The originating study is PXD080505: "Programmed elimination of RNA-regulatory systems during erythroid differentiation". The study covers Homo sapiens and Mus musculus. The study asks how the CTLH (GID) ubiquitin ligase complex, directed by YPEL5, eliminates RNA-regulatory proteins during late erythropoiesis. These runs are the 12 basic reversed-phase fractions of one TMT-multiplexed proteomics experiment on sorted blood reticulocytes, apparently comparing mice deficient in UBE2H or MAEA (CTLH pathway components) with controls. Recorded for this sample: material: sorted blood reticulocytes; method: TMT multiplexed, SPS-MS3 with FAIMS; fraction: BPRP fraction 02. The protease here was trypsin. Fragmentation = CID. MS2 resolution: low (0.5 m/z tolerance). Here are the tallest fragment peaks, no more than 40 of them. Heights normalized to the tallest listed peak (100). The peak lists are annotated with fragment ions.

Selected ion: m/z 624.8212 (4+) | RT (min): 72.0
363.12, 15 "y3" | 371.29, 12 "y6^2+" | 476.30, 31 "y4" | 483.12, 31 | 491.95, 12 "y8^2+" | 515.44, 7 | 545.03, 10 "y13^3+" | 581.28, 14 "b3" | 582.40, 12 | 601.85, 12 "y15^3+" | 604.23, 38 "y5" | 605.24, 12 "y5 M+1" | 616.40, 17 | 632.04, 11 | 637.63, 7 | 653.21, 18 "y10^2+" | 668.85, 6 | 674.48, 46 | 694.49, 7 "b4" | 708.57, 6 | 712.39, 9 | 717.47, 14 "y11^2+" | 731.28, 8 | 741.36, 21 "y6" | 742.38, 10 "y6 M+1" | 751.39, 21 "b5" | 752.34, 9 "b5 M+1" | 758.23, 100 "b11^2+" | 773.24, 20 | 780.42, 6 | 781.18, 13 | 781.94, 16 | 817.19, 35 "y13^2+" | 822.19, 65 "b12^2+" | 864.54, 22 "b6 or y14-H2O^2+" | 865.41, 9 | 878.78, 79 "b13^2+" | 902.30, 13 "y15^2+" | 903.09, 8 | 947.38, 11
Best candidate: [+229.1629]-YSTIGLAQQWDQLHQLGMR plus a sodium ion in place of a proton (+21.982 Da), site not determined
Confidence: 90%
Protein: Spectrin alpha chain, erythrocytic 1 (Spta1, P08032) | Residues: 2229-2247